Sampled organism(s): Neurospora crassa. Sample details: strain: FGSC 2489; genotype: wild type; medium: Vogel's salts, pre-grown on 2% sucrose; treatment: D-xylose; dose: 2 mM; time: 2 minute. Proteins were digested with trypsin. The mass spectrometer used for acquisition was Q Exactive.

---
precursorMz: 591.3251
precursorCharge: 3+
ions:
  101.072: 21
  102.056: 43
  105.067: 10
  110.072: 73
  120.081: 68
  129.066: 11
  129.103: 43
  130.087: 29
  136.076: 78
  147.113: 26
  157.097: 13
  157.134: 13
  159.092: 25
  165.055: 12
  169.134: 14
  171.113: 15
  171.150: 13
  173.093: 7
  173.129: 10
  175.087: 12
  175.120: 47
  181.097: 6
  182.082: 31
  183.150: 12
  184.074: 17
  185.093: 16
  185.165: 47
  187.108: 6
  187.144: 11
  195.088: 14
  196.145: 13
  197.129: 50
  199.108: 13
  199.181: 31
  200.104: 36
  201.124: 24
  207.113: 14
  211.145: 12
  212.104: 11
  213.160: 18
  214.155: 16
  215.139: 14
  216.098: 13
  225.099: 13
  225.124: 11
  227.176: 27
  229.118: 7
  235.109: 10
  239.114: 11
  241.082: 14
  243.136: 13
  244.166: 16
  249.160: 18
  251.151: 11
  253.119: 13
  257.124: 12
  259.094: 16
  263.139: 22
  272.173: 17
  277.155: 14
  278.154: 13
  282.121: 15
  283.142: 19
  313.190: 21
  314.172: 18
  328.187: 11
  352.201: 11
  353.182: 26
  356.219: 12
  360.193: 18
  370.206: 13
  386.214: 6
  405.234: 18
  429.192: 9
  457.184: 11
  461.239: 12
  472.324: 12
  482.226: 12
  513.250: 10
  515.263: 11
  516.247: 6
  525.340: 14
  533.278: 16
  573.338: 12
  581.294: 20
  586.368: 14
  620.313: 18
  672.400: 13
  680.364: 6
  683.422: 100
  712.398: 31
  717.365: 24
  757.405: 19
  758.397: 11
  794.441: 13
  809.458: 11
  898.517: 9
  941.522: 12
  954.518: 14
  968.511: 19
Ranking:
1. QQIYLEVSQPNALLR, 99%
Modified residues: none
Elemental formula: C79H130N22O24
Explained intensity: 24%
Bonds covered: 8 of 14
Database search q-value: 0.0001
Protein match: Alpha-aminoadipate reductase (lys-3, Q1K933)
Position in protein: 114-128
Protein's organism: Neurospora crassa
Precursor neutral mass: 1770.953 Da
Residues whose order the peaks leave open: L5-V7, S8-Q9, A12-L14
Assigned peaks: [(175.120, "y(1)"), (472.324, "y(4)"), (586.368, "y(5)"), (683.422, "y(6)"), (898.517, "y(8)"), (257.124, "b(2)"), (370.206, "b(3)"), (533.278, "b(4)"), (794.441, "y(7)-NH3"), (239.114, "b(2)-H2O"), (352.201, "b(3)-H2O"), (353.182, "b(3)-NH3"), (515.263, "b(4)-H2O"), (516.247, "b(4)-NH3"), (101.072, "a(1)"), (283.142, "PNA internal"), (102.056, "imm. E"), (136.076, "imm. Y")]